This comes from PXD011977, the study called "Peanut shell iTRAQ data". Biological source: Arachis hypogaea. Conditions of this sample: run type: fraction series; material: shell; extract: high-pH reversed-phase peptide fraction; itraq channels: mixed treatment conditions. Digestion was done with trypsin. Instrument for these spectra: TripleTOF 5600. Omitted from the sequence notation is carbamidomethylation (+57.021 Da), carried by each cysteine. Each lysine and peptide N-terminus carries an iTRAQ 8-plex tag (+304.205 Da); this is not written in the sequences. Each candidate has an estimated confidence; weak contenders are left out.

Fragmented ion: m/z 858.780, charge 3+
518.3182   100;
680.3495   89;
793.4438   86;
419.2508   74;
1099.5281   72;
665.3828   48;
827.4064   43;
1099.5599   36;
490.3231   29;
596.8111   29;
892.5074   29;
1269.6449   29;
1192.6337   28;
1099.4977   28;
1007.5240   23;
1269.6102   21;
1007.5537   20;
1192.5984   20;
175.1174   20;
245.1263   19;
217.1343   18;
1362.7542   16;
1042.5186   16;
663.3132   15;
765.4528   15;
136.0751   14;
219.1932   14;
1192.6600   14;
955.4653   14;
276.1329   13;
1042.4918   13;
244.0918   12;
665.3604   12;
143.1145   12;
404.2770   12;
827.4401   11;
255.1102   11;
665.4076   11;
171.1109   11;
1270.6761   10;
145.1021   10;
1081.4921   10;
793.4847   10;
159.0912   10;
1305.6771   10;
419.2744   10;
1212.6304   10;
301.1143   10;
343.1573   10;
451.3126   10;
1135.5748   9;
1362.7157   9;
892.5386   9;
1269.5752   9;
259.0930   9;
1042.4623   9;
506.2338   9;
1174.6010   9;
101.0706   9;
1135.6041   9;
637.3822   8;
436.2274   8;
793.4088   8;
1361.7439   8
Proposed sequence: NVFQVDQGLGIGSQFPFFNR - almost certain, 99%
Modifications: only the fixed ones
Elemental formula: C112[13C]7H176N31[15N]O32
Explained intensity: 67%
Bonds covered: 17 of 19
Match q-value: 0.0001
Ion assignments:
| m/z | ion |
|---|---|
| 101.0706 | Q immonium |
| 171.1109 | internal-GL |
| 175.1174 | y1 |
| 244.0918 | internal-DQ |
| 245.1263 | internal-FP |
| 276.1329 | internal-FQ |
| 301.1143 | internal-DQG |
| 343.1573 | internal-QVD |
| 419.2508 | b1 |
| 436.2274 | y3 |
| 490.3231 | a2 |
| 506.2338 | internal-PFFN |
| 518.3182 | b2 |
| 637.3822 | a3 |
| 663.3132 | y5-NH3 |
| 665.3828 | b3 |
| 680.3495 | y5 |
| 765.4528 | a4 |
| 793.4438 | b4 |
| 827.4064 | y6 |
| 892.5074 | b5 |
| 955.4653 | y7 |
| 1007.5537 | b6 |
| 1042.5186 | y8 |
| 1081.4921 | y9-H2O |
| 1099.5281 | y9 |
| 1135.6041 | b7 |
| 1174.6010 | b8-H2O |
| 1192.6337 | b8 |
| 1212.6304 | y10 |
| 1269.6449 | y11 |
| 1305.6771 | b9 |
| 1362.7157 | b10 |